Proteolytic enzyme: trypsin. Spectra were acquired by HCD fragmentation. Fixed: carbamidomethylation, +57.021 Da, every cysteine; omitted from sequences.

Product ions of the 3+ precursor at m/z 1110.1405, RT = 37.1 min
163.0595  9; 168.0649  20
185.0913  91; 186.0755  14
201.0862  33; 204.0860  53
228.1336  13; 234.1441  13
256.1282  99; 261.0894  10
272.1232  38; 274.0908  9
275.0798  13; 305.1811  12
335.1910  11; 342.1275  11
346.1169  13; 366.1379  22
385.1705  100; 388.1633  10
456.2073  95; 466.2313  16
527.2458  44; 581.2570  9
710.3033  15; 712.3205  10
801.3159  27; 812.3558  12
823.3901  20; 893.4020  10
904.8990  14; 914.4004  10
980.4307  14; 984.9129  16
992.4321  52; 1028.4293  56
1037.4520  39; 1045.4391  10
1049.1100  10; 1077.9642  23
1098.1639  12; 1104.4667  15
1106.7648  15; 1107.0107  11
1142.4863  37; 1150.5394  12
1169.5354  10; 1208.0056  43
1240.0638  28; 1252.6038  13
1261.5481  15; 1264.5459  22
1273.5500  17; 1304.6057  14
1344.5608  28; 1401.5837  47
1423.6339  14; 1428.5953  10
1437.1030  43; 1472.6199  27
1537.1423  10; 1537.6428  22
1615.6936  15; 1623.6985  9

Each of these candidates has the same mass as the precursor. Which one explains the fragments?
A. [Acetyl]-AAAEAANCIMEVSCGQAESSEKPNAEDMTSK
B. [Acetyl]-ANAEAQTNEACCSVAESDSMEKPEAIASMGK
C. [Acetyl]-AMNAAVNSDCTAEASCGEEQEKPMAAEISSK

A - [Acetyl]-AAAEAANCIMEVSCGQAESSEKPNAEDMTSK.

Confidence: confident, 99%
Annotated peaks:
mz,ion
234.1441,y2
335.1910,y3
466.2313,y4
581.2570,y5
710.3033,y6
992.4321,y9
1423.6339,y13
712.3205,y13^2
1623.6985,y15
812.3558,y15^2
904.8990,y17^2
984.9129,y18^2
1028.4293,y19^2
1077.9642,y20^2
1142.4863,y21^2
1208.0056,y22^2
1264.5459,y23^2
1344.5608,y24^2
1401.5837,y25^2
1437.1030,y26^2
1472.6199,y27^2
1537.1423,y28^2
185.0913,b2
256.1282,b3
385.1705,b4
456.2073,b5
527.2458,b6
801.3159,b8
914.4004,b9
1045.4391,b10
1273.5500,b12
1428.5953,y26-NH3^2
228.1336,a3
1104.4667,precursor-NH3^3
201.0862,internal AE
261.0894,internal ME
272.1232,internal AAE
275.0798,internal NC
346.1169,internal ANC
388.1633,internal NCI
1537.6428,y28^2 isotope